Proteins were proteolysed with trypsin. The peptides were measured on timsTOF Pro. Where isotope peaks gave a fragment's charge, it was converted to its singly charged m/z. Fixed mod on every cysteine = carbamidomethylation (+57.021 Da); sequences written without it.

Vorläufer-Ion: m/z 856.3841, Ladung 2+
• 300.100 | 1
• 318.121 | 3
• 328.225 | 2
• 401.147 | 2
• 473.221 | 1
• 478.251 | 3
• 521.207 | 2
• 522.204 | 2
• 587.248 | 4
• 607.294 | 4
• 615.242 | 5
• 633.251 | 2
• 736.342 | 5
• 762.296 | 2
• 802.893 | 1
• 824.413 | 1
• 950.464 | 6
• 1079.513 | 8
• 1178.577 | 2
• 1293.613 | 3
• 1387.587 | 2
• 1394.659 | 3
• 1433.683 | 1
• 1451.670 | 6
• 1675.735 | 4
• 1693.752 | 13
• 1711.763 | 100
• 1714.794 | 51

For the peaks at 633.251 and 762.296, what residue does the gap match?
Measured gap 129.045 versus residue mass 129.043: a match to glutamate (E).

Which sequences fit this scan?
* EMGTDVEK(hib)EETETK, probability 90%

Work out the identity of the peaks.
300.100 b3-H2O, 401.147 b4-H2O, 473.221 internal EK(hib)E, 478.251 y4, 607.294 y5, 615.242 b6-H2O, 633.251 b6, 736.342 y6, 762.296 b7, 950.464 y7, 1079.513 y8, 1178.577 y9, 1293.613 y10, 1394.659 y11, 1433.683 y12-H2O, 1451.670 y12, 1711.763 precursor

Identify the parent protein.
A-kinase anchor protein 12 (Akap12, Q9WTQ5), residues 1297 to 1310.